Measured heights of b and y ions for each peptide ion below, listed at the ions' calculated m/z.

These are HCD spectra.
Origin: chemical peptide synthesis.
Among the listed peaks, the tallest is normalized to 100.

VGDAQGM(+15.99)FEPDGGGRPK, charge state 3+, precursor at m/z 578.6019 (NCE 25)
m/z 147.113 intensidad 1 y1;
m/z 157.097 intensidad 11 b2;
m/z 244.166 intensidad 2 y2;
m/z 257.658 intensidad 1 y5^2;
m/z 272.124 intensidad 13 b3;
m/z 286.169 intensidad 9 y6^2;
m/z 343.161 intensidad 9 b4;
m/z 343.683 intensidad 1 y7^2;
m/z 392.209 intensidad 100 y8^2;
m/z 400.267 intensidad 1 y3;
m/z 456.730 intensidad 3 y9^2;
m/z 457.288 intensidad 1 y4;
m/z 471.220 intensidad 13 b5;
m/z 514.310 intensidad 4 y5;
m/z 528.241 intensidad 2 b6;
m/z 530.265 intensidad 5 y10^2;
m/z 571.331 intensidad 19 y6;
m/z 603.782 intensidad 4 y11^2;
m/z 632.293 intensidad 41 y12^2;
m/z 675.277 intensidad 15 b7;
m/z 686.358 intensidad 12 y7;
m/z 696.322 intensidad 22 y13^2;
m/z 731.841 intensidad 20 y14^2;
m/z 745.820 intensidad 1 b15^2;
m/z 783.411 intensidad 62 y8;
m/z 789.354 intensidad 32 y15^2;
m/z 794.346 intensidad 1 b16^2;
m/z 817.865 intensidad 65 y16^2;
m/z 822.345 intensidad 13 b8;
m/z 912.453 intensidad 1 y9;
m/z 951.388 intensidad 17 b9;
m/z 1059.522 intensidad 1 y10;
m/z 1163.467 intensidad 1 b11;
m/z 1263.579 intensidad 1 y12

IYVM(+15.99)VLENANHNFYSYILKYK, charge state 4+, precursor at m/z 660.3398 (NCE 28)
m/z 147.113 intensidad 9 y1;
m/z 277.155 intensidad 100 b2;
m/z 310.176 intensidad 16 y2;
m/z 332.723 intensidad 8 y5^2;
m/z 376.223 intensidad 16 b3;
m/z 414.255 intensidad 11 y6^2;
m/z 438.271 intensidad 14 y3;
m/z 523.258 intensidad 14 b4;
m/z 551.355 intensidad 41 y4;
m/z 592.302 intensidad 8 y14^3;
m/z 622.327 intensidad 22 b5;
m/z 635.316 intensidad 6 y15^3;
m/z 664.439 intensidad 29 y5;
m/z 669.858 intensidad 6 y10^2;
m/z 673.011 intensidad 25 y16^3;
m/z 706.034 intensidad 19 y17^3;
m/z 707.843 intensidad 6 b12^2;
m/z 735.411 intensidad 11 b6;
m/z 738.388 intensidad 15 y11^2;
m/z 755.045 intensidad 60 y18^3;
m/z 781.377 intensidad 20 b13^2;
m/z 788.068 intensidad 88 y19^3;
m/z 795.409 intensidad 11 y12^2;
m/z 827.503 intensidad 8 y6;
m/z 830.928 intensidad 12 y13^2;
m/z 842.423 intensidad 22 y20^3;
m/z 862.909 intensidad 7 b14^2;
m/z 887.949 intensidad 29 y14^2;
m/z 914.535 intensidad 27 y7;
m/z 952.471 intensidad 47 y15^2;
m/z 1009.013 intensidad 77 y16^2;
m/z 1049.534 intensidad 9 b9;
m/z 1058.547 intensidad 73 y17^2;
m/z 1077.598 intensidad 12 y8;
m/z 1132.064 intensidad 13 y18^2

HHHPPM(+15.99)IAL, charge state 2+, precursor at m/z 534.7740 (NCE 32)
m/z 132.102 intensidad 14 y1;
m/z 203.139 intensidad 16 y2;
m/z 275.125 intensidad 36 b2;
m/z 303.648 intensidad 11 b5^2;
m/z 377.166 intensidad 100 b6^2;
m/z 412.184 intensidad 29 b3;
m/z 433.708 intensidad 42 b7^2;
m/z 469.227 intensidad 22 b8^2;
m/z 560.311 intensidad 7 y5;
m/z 657.364 intensidad 18 y6;
m/z 753.325 intensidad 8 b6

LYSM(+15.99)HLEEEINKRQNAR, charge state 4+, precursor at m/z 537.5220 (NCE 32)
m/z 175.119 intensidad 4 y1;
m/z 246.156 intensidad 1 y2;
m/z 277.155 intensidad 10 b2;
m/z 322.683 intensidad 1 y5^2;
m/z 324.644 intensidad 1 b5^2;
m/z 333.865 intensidad 1 y8^3;
m/z 360.199 intensidad 1 y3;
m/z 364.187 intensidad 1 b3;
m/z 376.879 intensidad 1 y9^3;
m/z 386.730 intensidad 2 y6^2;
m/z 419.893 intensidad 1 y10^3;
m/z 443.752 intensidad 3 y7^2;
m/z 445.707 intensidad 1 b7^2;
m/z 462.908 intensidad 1 y11^3;
m/z 488.258 intensidad 2 y4;
m/z 500.294 intensidad 13 y8^2;
m/z 500.602 intensidad 1 y12^3;
m/z 546.289 intensidad 67 y13^3;
m/z 564.815 intensidad 12 y9^2;
m/z 595.300 intensidad 16 y14^3;
m/z 624.311 intensidad 100 y15^3;
m/z 629.337 intensidad 24 y10^2;
m/z 644.359 intensidad 1 y5;
m/z 648.281 intensidad 4 b5;
m/z 658.323 intensidad 11 b16^3;
m/z 678.666 intensidad 80 y16^3;
m/z 693.858 intensidad 59 y11^2;
m/z 750.400 intensidad 50 y12^2;
m/z 818.929 intensidad 33 y13^2;
m/z 890.408 intensidad 1 b7;
m/z 892.447 intensidad 1 y14^2;
m/z 935.963 intensidad 1 y15^2

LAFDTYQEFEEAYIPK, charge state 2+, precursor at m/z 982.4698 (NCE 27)
m/z 147.113 intensidad 8 y1;
m/z 185.128 intensidad 23 b2;
m/z 244.166 intensidad 100 y2;
m/z 332.197 intensidad 4 b3;
m/z 357.250 intensidad 20 y3;
m/z 447.224 intensidad 11 b4;
m/z 520.313 intensidad 7 y4;
m/z 548.271 intensidad 8 b5;
m/z 591.350 intensidad 9 y5;
m/z 711.335 intensidad 6 b6;
m/z 720.393 intensidad 6 y6;
m/z 839.393 intensidad 6 b7;
m/z 849.435 intensidad 10 y7;
m/z 968.436 intensidad 5 b8;
m/z 996.504 intensidad 17 y8;
m/z 1115.504 intensidad 3 b9;
m/z 1125.546 intensidad 23 y9;
m/z 1253.605 intensidad 23 y10;
m/z 1373.590 intensidad 3 b11;
m/z 1416.668 intensidad 14 y11;
m/z 1444.627 intensidad 4 b12;
m/z 1517.716 intensidad 7 y12;
m/z 1632.743 intensidad 7 y13

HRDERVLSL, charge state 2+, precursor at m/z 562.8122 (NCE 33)
m/z 110.071 intensidad 53 imm H;
m/z 132.102 intensidad 11 y1;
m/z 219.134 intensidad 27 y2;
m/z 294.167 intensidad 17 b2;
m/z 347.673 intensidad 24 b5^2;
m/z 409.194 intensidad 70 b3;
m/z 453.749 intensidad 18 b7^2;
m/z 494.283 intensidad 32 y8^2;
m/z 497.265 intensidad 38 b8^2;
m/z 587.388 intensidad 21 y5;
m/z 716.430 intensidad 100 y6;
m/z 831.457 intensidad 60 y7

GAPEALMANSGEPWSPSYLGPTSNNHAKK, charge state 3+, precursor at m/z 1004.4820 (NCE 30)
m/z 147.113 intensidad 13 y1;
m/z 226.119 intensidad 18 b3;
m/z 355.161 intensidad 34 b4;
m/z 426.198 intensidad 44 b5;
m/z 498.765 intensidad 15 y9^2;
m/z 527.275 intensidad 30 y10^2;
m/z 539.282 intensidad 37 b6;
m/z 583.817 intensidad 13 y11^2;
m/z 670.323 intensidad 22 b7;
m/z 741.360 intensidad 16 b8;
m/z 757.392 intensidad 41 y14^2;
m/z 800.908 intensidad 37 y15^2;
m/z 942.474 intensidad 100 y17^2;
m/z 999.456 intensidad 34 b11;
m/z 1035.506 intensidad 20 y19^2;
m/z 1053.544 intensidad 85 y10;
m/z 1079.022 intensidad 21 y20^2;
m/z 1136.043 intensidad 24 y21^2;
m/z 1166.628 intensidad 30 y11;
m/z 1171.562 intensidad 33 y22^2;
m/z 1237.082 intensidad 21 y23^2;
m/z 1293.624 intensidad 19 y24^2;
m/z 1393.664 intensidad 21 y26^2;
m/z 1513.776 intensidad 42 y14

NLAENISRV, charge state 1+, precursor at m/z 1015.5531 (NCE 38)
m/z 228.134 intensidad 100 b2;
m/z 274.187 intensidad 7 y2;
m/z 299.171 intensidad 53 b3;
m/z 361.219 intensidad 13 y3;
m/z 428.214 intensidad 41 b4;
m/z 474.303 intensidad 7 y4;
m/z 542.257 intensidad 23 b5;
m/z 588.346 intensidad 36 y5;
m/z 655.341 intensidad 14 b6;
m/z 717.389 intensidad 2 y6;
m/z 742.373 intensidad 3 b7;
m/z 788.426 intensidad 4 y7;
m/z 898.474 intensidad 16 b8;
m/z 901.510 intensidad 3 y8